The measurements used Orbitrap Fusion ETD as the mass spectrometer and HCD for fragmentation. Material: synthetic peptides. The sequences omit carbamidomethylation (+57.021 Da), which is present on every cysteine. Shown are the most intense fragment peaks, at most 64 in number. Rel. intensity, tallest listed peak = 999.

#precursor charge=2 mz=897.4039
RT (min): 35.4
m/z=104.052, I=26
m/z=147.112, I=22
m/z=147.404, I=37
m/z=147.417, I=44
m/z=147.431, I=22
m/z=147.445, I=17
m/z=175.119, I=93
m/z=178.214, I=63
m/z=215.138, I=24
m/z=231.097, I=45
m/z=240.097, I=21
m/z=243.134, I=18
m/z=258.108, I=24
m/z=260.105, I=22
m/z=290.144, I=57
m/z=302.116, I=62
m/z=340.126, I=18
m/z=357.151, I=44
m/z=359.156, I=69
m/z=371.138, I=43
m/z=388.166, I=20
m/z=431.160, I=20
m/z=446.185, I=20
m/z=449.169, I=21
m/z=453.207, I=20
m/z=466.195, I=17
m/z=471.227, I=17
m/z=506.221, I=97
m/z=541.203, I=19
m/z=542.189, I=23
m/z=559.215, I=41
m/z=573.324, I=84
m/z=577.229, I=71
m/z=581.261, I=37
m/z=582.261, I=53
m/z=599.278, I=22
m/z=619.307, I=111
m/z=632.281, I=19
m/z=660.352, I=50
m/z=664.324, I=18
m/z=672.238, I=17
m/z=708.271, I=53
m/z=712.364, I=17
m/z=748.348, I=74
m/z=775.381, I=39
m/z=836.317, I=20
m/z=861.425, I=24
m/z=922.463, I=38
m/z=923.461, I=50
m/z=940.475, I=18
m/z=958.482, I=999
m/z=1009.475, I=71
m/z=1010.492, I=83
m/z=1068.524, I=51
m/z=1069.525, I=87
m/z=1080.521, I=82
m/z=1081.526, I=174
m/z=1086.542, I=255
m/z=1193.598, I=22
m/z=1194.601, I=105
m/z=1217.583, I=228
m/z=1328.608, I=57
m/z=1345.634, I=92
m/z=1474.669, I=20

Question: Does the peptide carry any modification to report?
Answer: No, none to report.

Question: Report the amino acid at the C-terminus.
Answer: It is arginine (R).

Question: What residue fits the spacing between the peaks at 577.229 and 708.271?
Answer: Here the gap is 131.042, a match for methionine (M) with its residue mass of 131.040.

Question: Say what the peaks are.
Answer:
958.482  y8
1086.542  y9
1217.583  y10
619.307  y5
506.221  y4
175.119  y1
1345.634  y11
1069.525  y9-NH3
748.348  y6
577.229  b5
359.156  TEQ internal
302.116  b3-H2O
1328.608  y11-NH3
290.144  y2
708.271  b6
1068.524  y9-H2O
231.097  TE internal
559.215  b5-H2O
104.052  immonium M
258.108  EQ internal
861.425  y7
260.105  QM internal
449.169  b4
240.097  EQ-H2O internal
431.160  b4-H2O
1474.669  y12
836.317  b7
388.166  QMQ internal
446.185  STEQ internal
664.324  y11-H2O++
940.475  y8-H2O
471.227  y8-NH3++

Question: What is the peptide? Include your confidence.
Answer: MSTEQMQPLELSEDR [0.99]
Further peaks fit a co-eluting peptide: ELNNQIASFDSPSLEK (2+), giving y1 147.112, b2 243.134, y5 573.324, b5 599.278, y6 660.352, b6 712.364, y7 775.381, y8 922.463, y9 1009.475, y10 1080.521, y11 1193.598